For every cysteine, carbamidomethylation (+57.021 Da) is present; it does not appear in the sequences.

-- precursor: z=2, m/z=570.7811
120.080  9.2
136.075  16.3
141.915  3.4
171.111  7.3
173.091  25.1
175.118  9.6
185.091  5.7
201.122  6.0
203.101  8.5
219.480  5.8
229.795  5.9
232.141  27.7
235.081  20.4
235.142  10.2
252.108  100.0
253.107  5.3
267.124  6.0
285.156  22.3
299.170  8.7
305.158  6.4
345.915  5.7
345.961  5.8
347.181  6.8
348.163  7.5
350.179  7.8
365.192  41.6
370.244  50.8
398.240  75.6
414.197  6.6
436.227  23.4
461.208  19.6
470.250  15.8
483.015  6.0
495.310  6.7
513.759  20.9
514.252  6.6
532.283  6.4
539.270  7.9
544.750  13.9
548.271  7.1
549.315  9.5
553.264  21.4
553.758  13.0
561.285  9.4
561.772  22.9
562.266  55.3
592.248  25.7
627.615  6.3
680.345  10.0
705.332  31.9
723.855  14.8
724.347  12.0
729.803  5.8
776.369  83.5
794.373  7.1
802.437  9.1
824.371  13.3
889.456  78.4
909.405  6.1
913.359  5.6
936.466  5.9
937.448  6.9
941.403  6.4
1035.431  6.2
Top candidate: NHLALMGGDGR [99%]
Modified residues: none
Molecular formula: C46H77N17O15S
Monoisotopic mass: 1139.5506 Da
Precursor error: -2.6 ppm
Intensity explained: 53%
Backbone bonds with an ion: 8 of 10
Observed mass: 1139.548 Da
Order not fixed by the main ion series: G7-D9
Explained peaks:
175.118	y1+
232.141	y2+
461.208	y5+
592.248	y6+
705.332	y7+
776.369	y8+
889.456	y9+
513.759	y10++
252.108	b2+
365.192	b3+
436.227	b4+
549.315	b5+
235.081	b2-NH3+
347.181	b3-H2O+
348.163	b3-NH3+
532.283	b5-NH3+
561.772	parent-H2O++
562.266	parent-NH3++

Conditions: Peptides were fragmented with HCD. The sample consists of synthetic peptides.